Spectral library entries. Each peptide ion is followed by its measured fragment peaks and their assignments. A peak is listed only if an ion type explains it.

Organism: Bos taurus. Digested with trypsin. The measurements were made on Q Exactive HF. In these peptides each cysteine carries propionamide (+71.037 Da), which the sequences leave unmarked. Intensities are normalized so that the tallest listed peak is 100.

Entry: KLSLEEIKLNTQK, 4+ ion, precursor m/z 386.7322
129.102	100	y1-H2O
130.086	18	y1-NH3
147.113	30	y1
224.177	9	b2-H2O
242.186	19	b2
329.219	23	b3
366.223	13	y6++
414.306	14	a4
442.300	16	b4
478.281	28	y8-H2O++
490.261	10	y4
542.802	24	y9-H2O++
603.344	19	y5
731.442	14	y6
Est. probability: 99%

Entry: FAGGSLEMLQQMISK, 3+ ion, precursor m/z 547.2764
120.081	100	Imm-F
129.102	57	y1-H2O
130.087	19	y1-NH3
147.113	23	y1
191.118	25	a2
219.114	21	b2
234.144	44	y2
243.134	14	int. LE
257.126	12	int. QQ
478.270	16	y4
515.258	18	b6-H2O
589.298	17	y5-NH3
606.328	31	y5
644.305	16	b7-H2O
662.316	31	b7
717.359	46	y6-NH3
734.385	38	y6
847.473	34	y7
978.511	26	y8
Est. probability: 99%

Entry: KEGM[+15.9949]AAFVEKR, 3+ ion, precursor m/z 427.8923
102.055	10	Imm-E
120.081	98	Imm-F
143.082	8	int. AA
152.111	9	y2++
175.119	61	y1
231.604	13	b4++
240.134	16	b2-H2O
266.166	18	y4++
267.123	11	b5++
302.641	11	b6++
303.213	71	y2
339.700	32	y5++
375.219	10	y6++
398.204	8	b4-CH4SO
406.558	30	parent-CH4SO+++
415.227	9	y3-NH3
422.217	17	parent-NH3+++
432.256	83	y3
462.202	22	b4
469.241	12	b5-CH4SO
480.768	11	y9-CH4SO++
512.769	10	y9++
516.213	13	b5-NH3
531.324	82	y4
533.239	56	b5
540.278	16	b6-CH4SO
545.286	11	y10-CH4SO++
577.286	17	y10++
604.278	32	b6
678.393	100	y5
687.348	12	b7-CH4SO
749.429	16	y6
751.342	15	b7
820.469	13	y7
Est. probability: 99%

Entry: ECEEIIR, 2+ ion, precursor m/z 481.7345
84.045	19	Imm-E-H2O
86.097	64	Imm-L/I
102.055	70	a1
158.092	6	y1-NH3
175.119	72	y1
271.176	9	y2-NH3
276.102	20	a2
286.085	58	b2-H2O
288.203	66	y2
304.096	11	b2
372.174	5	int. EEI
401.286	59	y3
415.128	16	b3-H2O
417.211	8	y6++
512.317	10	y4-H2O
530.329	65	y4
544.172	10	b4-H2O
641.361	30	y5-H2O
659.372	100	y5
833.414	5	y6
Est. probability: 99%

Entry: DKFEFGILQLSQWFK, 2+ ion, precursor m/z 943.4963
130.087	18	y1-NH3
147.113	24	y1
159.092	26	Imm-W
226.119	67	b2-H2O
244.128	35	b2
277.118	12	int. FE
294.180	40	y2
373.186	36	b3-H2O
374.177	12	b3-NH3
391.197	53	b3
424.188	12	int. FEF
480.260	23	y3
520.241	41	b4
608.314	15	y4
695.349	51	y5
808.435	40	y6
837.412	26	b7
919.467	18	y7-NH3
934.995	19	parent-NH3++
936.485	25	y7
950.500	18	b8
1049.580	100	y8
1219.682	63	y10
1366.754	77	y11
1495.781	54	y12
1642.867	21	y13
1643.861	24	y13 M+1
Est. probability: 99%